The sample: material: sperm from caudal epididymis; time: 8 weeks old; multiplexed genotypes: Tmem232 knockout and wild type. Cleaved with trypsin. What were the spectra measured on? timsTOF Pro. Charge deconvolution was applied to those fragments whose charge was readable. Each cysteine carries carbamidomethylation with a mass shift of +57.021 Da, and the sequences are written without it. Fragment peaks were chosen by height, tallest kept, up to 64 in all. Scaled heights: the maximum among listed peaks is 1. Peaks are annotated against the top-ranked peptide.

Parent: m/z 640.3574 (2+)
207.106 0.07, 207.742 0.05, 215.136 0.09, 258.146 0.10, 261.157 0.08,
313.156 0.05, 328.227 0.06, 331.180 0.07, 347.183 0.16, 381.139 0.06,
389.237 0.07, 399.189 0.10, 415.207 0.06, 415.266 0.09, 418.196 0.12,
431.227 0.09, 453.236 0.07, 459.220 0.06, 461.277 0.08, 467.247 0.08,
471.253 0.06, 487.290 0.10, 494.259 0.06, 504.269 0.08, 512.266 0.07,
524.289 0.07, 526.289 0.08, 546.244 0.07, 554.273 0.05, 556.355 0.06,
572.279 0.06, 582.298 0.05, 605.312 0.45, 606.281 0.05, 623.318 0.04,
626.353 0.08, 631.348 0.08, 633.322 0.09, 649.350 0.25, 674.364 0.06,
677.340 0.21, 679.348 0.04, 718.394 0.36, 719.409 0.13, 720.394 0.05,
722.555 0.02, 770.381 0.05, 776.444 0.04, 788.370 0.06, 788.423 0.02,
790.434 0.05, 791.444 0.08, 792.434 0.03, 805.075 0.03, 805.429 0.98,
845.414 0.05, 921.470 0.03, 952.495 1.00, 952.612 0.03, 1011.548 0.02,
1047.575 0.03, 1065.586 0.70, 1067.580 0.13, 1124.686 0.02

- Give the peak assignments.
  389.24 [y3 +LEK]; 504.27 [y4 +D]; 605.31 [y5 +T]; 718.39 [y6 +L]; 805.43 [y7 +S]; 952.50 [y8 +F]; 1065.59 [y9 +L]; 215.14 [b2 +TI]; 328.23 [b3 +L]; 776.44 [b7]; 258.15 [y2-H2O]; 1047.58 [y9-H2O]; 524.29 [y9-H2O++]; 631.35 [p-H2O++]; 261.16 [internal LF]; 461.28 [internal ILFS]

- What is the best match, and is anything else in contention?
  TILFSLTDLEK
How sure: very strong, 99%